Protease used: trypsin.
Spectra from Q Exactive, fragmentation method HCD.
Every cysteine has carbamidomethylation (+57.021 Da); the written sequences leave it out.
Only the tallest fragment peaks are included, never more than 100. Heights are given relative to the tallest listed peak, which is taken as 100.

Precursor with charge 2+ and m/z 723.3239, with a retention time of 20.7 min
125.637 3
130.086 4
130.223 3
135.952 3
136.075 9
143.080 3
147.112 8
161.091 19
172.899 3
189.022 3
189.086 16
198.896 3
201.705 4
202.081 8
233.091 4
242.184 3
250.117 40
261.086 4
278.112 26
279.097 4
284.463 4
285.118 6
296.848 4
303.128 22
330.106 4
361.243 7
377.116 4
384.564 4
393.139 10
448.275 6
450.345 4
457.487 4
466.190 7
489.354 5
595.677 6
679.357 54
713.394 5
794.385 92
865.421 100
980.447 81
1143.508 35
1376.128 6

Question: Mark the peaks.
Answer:
147.112	y_1
361.243	y_3
448.275	y_4
679.357	y_7
794.385	y_8
865.421	y_9
980.447	y_10
1143.508	y_11
189.086	b_2
303.128	b_3
466.190	b_4
130.086	y_1-NH3
242.184	y_2-H2O
285.118	b_3-H2O
161.091	a_2
202.081	internal-SN
250.117	internal-NY-CO
278.112	internal-NY
279.097	internal-YD
393.139	internal-NYD
136.075	immonium Y

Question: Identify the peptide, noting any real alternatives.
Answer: TSNYDAN[Deamidated]GSSSTIK
Probability: 0.99

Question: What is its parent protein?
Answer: Protein MAM3 (MAM3, Q12296), residues 692 to 705.

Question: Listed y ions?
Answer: y1, y3, y4, y7, y8, y9, y10 and y11.